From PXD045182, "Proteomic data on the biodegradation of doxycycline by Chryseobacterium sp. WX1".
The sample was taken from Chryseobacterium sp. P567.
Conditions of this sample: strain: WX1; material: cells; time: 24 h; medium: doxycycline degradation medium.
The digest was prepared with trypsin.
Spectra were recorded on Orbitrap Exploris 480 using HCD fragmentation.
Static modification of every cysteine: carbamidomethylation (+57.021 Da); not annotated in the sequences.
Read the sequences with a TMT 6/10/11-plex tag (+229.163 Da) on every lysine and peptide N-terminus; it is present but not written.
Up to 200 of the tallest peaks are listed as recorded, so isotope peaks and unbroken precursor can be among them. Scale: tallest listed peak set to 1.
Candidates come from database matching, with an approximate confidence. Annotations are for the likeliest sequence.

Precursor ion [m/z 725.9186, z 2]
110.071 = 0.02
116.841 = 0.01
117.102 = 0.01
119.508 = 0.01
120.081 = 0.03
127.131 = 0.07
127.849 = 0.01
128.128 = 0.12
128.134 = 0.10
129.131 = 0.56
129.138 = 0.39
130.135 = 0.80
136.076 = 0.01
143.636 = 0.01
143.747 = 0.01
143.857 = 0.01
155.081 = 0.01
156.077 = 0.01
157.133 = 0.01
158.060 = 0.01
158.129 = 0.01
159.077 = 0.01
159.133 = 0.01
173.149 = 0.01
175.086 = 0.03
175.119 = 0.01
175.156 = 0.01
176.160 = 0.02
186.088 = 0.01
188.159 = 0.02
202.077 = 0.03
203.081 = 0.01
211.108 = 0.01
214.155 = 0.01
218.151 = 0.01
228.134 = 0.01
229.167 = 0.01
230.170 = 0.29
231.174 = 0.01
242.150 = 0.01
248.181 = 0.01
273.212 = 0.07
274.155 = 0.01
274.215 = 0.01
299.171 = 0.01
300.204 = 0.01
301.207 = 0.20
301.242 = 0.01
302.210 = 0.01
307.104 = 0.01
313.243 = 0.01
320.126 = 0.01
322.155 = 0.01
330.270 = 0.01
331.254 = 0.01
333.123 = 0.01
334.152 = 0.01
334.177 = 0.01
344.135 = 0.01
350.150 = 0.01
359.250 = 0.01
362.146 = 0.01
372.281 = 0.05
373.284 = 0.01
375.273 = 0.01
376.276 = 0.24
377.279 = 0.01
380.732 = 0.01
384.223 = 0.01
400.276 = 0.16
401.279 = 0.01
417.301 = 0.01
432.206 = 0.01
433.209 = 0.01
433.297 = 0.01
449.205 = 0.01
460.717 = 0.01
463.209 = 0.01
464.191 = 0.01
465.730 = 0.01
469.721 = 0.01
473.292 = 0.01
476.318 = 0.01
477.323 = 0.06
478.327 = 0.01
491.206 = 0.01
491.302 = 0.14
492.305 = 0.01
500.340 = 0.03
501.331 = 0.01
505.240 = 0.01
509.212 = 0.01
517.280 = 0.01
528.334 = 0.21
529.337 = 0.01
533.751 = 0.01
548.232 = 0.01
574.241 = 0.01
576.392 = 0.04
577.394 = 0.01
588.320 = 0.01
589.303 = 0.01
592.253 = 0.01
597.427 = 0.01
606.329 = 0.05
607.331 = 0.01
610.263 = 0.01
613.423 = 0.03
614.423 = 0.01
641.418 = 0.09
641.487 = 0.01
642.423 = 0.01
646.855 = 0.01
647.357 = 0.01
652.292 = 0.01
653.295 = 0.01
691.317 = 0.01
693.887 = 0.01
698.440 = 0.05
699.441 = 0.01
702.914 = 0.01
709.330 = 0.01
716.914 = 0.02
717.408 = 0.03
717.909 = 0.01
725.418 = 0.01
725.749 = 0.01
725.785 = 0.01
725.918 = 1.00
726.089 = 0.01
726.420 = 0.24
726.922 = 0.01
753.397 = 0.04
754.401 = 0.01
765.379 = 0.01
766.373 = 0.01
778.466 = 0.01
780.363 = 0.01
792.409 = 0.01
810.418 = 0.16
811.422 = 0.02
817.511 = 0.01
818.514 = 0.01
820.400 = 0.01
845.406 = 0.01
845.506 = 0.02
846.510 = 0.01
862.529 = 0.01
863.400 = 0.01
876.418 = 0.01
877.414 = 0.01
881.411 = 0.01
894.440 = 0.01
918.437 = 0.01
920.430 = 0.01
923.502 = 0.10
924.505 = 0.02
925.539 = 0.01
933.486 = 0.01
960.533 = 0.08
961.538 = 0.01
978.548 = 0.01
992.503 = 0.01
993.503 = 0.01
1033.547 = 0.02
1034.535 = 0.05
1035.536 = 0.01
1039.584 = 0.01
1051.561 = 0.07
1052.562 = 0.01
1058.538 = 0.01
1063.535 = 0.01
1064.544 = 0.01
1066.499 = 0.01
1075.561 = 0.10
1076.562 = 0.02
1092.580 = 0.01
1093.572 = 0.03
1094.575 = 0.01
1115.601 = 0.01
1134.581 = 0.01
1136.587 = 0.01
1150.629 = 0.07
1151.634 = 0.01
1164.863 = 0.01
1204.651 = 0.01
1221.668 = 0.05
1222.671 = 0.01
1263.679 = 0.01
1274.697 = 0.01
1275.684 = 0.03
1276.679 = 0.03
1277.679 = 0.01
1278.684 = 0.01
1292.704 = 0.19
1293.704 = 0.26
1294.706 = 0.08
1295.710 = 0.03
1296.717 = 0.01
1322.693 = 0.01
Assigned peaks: y1 = 376.28; y2 = 491.30; y3 = 606.33; y4 = 753.40; y5 = 810.42; y6 = 923.50; y7 = 1051.56; y8 = 1150.63; b1 = 301.21; b2 = 400.28; b3 = 528.33; b4 = 641.42; b5 = 698.44; b6 = 845.51; b7 = 960.53; b8 = 1075.56; y1-NH3 = 359.25; y2-H2O = 473.29; y3-H2O = 588.32; y3-NH3 = 589.30; y5-H2O = 792.41; y7-H2O = 1033.55; y7-NH3 = 1034.54; y7-H2O^2 = 517.28; b8-NH3 = 1058.54; a1 = 273.21; a2 = 372.28; a3 = 500.34; a4 = 613.42; a6 = 817.51; prec-H2O^2 = 716.91; prec-NH3^2 = 717.41; prec^2 = 725.92; internal-QL-CO = 214.16; internal-VQ = 228.13; internal-QL = 242.15; internal-QLG = 299.17; internal-GFD = 320.13; internal-LGFD = 433.21; immonium F = 120.08; cleaved tag = 230.17; reporter = 127.13; reporter = 128.13; reporter = 128.13; reporter = 129.13; reporter = 129.14; reporter = 130.14; cleaved tag 13C = 231.17; a1 13C = 274.22; b1 13C = 302.21; a2 13C = 373.28; y1 13C = 377.28; b2 13C = 401.28; y2 13C = 492.31; b3 13C = 529.34; y3 13C = 607.33; a4 13C = 614.42; b4 13C = 642.42; b5 13C = 699.44; prec-NH3^2 13C = 717.91; prec^2 13C = 726.42; prec^2 13C2 = 726.92; y4 13C = 754.40; y5 13C = 811.42; a6 13C = 818.51; b6 13C = 846.51; y6 13C = 924.51; b7 13C = 961.54; y7-NH3 13C = 1035.54; y7 13C = 1052.56; b8 13C = 1076.56; y8 13C = 1151.63
Assignment: AVQLGFDDK
Probability: 99%
Modifications: only the fixed ones; Formula: C60[13C]8H109N13[15N]2O19; Monoisotopic mass: 1449.8233 Da; Error: -0.5 ppm; Explained intensity: 80%; Backbone bonds with an ion: 8 of 8; Source protein: Large ribosomal subunit protein uL3 (rplC, A0A1Z3W7B3); Protein positions: 47-55; Neutral mass: 1449.823 Da; Residues whose order the peaks leave open: none